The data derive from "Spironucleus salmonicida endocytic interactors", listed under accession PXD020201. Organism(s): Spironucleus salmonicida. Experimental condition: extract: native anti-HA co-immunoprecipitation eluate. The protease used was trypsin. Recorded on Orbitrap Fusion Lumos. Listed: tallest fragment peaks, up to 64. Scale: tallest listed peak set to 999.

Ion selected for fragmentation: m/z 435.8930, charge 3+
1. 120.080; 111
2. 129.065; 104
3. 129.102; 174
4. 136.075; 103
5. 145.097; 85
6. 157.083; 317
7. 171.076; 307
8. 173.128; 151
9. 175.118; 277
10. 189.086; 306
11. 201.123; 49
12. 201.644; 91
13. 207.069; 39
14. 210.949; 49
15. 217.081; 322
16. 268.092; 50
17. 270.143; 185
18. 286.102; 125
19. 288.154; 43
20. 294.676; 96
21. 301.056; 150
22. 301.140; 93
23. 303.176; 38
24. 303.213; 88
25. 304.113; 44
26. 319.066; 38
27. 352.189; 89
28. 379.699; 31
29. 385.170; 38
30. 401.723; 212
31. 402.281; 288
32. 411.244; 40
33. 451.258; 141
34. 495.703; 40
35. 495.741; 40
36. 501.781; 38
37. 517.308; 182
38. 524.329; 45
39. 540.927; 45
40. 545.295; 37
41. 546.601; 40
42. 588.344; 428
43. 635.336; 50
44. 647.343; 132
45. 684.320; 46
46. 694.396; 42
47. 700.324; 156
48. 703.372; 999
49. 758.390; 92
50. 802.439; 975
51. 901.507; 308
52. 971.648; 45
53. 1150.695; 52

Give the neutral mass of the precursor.
1304.657 Da, obtained as 3 × (m/z − 1.00728).

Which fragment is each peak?
175.118 y(1) +R
303.213 y(2) +K
402.281 y(3) +V
201.644 y(3)++
517.308 y(4) +D
588.344 y(5) +A
294.676 y(5)++
703.372 y(6) +D
352.189 y(6)++
802.439 y(7) +V
401.723 y(7)++
901.507 y(8) +V
451.258 y(8)++
501.781 y(9)++ +T
545.295 y(10)++ +S
217.081 b(2) +TD
304.113 b(3) +S
286.102 b(3)-H2O
189.086 a(2)
173.128 int TV-CO
201.123 int TV
270.143 int STV-H2O
288.154 int STV

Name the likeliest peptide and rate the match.
#1 TDSTVVDADVKR (0.99)

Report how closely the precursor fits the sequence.
The deviation from the calculated m/z of 435.8930 is 0.0 ppm.

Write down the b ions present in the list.
b2 and b3.